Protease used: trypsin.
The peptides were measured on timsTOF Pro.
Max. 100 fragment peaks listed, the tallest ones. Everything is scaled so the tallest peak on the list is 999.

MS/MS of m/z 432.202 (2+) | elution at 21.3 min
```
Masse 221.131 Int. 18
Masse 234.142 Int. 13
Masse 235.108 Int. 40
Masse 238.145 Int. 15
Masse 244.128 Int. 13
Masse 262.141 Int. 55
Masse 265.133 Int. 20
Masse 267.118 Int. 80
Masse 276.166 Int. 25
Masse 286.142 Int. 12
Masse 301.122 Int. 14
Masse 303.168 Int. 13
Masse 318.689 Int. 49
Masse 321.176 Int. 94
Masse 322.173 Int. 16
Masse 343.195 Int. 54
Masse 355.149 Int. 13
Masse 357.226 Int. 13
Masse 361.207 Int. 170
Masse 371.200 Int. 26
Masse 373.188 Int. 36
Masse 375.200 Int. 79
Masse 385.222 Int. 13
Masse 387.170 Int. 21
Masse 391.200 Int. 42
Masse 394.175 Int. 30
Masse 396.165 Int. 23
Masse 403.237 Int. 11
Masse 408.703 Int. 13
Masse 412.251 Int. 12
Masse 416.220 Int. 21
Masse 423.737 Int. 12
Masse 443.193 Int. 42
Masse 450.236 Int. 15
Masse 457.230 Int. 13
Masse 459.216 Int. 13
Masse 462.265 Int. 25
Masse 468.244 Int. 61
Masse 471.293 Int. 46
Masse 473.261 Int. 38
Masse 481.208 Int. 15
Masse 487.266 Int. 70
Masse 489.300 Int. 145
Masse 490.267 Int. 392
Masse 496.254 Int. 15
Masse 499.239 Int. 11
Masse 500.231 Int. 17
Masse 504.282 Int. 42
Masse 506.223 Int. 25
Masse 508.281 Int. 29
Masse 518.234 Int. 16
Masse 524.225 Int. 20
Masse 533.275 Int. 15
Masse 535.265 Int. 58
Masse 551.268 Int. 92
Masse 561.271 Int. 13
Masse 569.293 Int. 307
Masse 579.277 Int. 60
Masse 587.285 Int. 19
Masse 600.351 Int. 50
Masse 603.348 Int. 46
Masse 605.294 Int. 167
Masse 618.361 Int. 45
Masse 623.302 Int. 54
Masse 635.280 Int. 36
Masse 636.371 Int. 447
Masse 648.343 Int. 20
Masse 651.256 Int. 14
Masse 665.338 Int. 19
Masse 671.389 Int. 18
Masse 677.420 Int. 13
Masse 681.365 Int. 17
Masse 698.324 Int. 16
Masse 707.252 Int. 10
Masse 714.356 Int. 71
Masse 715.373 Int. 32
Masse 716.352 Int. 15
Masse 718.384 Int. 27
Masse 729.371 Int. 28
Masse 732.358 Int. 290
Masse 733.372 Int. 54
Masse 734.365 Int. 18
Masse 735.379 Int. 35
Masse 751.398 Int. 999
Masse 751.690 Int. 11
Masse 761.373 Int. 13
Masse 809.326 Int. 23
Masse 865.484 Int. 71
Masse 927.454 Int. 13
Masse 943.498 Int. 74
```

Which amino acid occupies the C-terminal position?
K = lysine.

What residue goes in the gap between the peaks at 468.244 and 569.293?
The separation is 101.049, consistent with threonine (T) at residue mass 101.048.

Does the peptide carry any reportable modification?
No, nothing to report.

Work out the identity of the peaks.
234.142 = y2, 321.176 = y3, 468.244 = y4, 569.293 = y5, 732.358 = y6, 396.165 = b3, 303.168 = y3-H2O, 450.236 = y4-H2O, 714.356 = y6-H2O, 267.118 = a2

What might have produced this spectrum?
MYTFSSK, 0.98

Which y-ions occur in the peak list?
y2, y3, y4, y5 and y6.

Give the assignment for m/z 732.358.
m/z 732.358 represents y6, namely the last 6 residues (YTFSSK), charge 1+.

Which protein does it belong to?
Quinol:cytochrome C oxidoreductase (BKM63_09195, A0A1J7BWI5), residues 1 to 7 (shared; other genes: 1).